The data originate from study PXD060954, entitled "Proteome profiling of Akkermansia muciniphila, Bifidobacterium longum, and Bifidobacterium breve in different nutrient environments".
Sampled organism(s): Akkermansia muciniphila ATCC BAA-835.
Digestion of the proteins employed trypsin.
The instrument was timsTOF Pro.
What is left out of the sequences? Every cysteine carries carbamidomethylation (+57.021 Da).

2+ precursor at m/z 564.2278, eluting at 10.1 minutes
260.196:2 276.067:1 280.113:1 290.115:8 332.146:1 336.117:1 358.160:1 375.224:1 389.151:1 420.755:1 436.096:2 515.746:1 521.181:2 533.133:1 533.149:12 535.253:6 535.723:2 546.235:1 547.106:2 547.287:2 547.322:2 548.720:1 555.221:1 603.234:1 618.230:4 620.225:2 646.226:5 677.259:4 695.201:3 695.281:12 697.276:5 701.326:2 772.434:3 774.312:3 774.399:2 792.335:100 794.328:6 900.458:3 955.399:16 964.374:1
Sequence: GDYPCCDIK
Confidence: secure, 99%
Mods: only the fixed ones | Elemental formula: C46H70N12O17S2 | Backbone bonds with an ion: 7 of 8 | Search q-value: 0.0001 | Protein match: beta-N-acetylhexosaminidase (Amuc_1924, B2UNM1)
Fragment ions: 260.196 is y2; 336.117 is b3; 375.224 is y3; 389.151 is int. CDI; 436.096 is int. CCD; 533.149 is int. PCCD; 535.253 is y4; 535.723 is y8^2; 555.221 is p-H2O^2; 646.226 is int. PCCDI; 695.281 is y5; 792.335 is y6; 955.399 is y7